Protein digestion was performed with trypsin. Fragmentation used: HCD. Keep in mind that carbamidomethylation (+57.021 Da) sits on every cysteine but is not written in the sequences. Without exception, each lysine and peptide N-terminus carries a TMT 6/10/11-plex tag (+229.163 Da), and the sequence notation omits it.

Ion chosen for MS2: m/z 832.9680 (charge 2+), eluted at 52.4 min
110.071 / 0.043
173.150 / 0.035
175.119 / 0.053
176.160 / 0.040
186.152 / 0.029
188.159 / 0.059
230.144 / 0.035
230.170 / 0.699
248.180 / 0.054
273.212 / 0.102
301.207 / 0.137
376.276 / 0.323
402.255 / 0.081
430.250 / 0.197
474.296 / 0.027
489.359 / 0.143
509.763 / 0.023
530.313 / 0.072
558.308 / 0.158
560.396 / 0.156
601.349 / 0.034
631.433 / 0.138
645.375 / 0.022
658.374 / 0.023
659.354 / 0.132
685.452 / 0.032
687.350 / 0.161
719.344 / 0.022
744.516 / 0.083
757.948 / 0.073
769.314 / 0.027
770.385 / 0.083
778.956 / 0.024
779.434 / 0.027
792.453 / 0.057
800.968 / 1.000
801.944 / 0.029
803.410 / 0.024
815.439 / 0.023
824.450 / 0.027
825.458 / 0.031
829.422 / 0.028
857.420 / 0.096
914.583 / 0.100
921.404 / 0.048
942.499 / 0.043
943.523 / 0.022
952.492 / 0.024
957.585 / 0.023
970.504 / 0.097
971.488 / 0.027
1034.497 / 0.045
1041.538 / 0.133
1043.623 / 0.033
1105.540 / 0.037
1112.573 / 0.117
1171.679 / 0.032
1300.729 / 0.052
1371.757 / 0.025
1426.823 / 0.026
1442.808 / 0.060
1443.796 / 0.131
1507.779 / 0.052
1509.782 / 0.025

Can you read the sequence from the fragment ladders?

The precursor appears at m/z 832.9680 with charge 2+; its neutral mass is 1663.921 Da.

Stepping through the y ions from the C-terminus, beginning from water plus a proton (19.018):
y1 376.276: +357.258 = K(+229.16)
y2 489.359: +113.083 = L/I
y3 560.396: +71.037 = A
y4 631.433: +71.037 = A
y5 744.516: +113.083 = L/I
Step from the last y ion to MH+: 920.41 = an open gap

b fragments, read from the N-terminus, starting with one proton (1.007):
b1 301.207: +300.200 = A with the terminal +229.16
b2 430.250: +129.043 = E
b3 558.308: +128.058 = Q
b4 687.350: +129.042 = E
b 1034.497: +347.147 = an open gap
b 1105.540: +71.043 = A
Remainder from the last b ion to MH+ minus water: 541.38 = an open gap

Joining the ladders at b 687.350 and y 744.516: 234.07 = tentatively M(+15.99) + S, order unknown

From these steps alone: AEQE(234.07 Da)LAALK. I and L are not distinguished.

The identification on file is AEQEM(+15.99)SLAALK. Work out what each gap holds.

- M(+15.99)S: calculated 234.067, observed 234.07
Peptide mass: 1663.922 Da (calculated).

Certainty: 0.99
Interpreted peaks:
- p-CH4SO 2+, 800.968
- tag ion, 230.170
- y1, 376.276
- b2, 430.250
- b4, 687.350
- b3, 558.308
- y3, 560.396
- y2, 489.359
- y4, 631.433
- b1, 301.207
- b8-CH4SO, 1041.538
- a4, 659.354
- b9-CH4SO, 1112.573
- a1, 273.212
- y7-CH4SO, 914.583
- b7-CH4SO, 970.504
- b6-CH4SO, 857.420
- b5-CH4SO, 770.385
- y5, 744.516
- a2, 402.255
- a3, 530.313
- y10-CH4SO, 1300.729
- b7, 1034.497
- b8, 1105.540
- y8-CH4SO, 1043.623
- y9-CH4SO, 1171.679
- p-NH3 2+, 824.450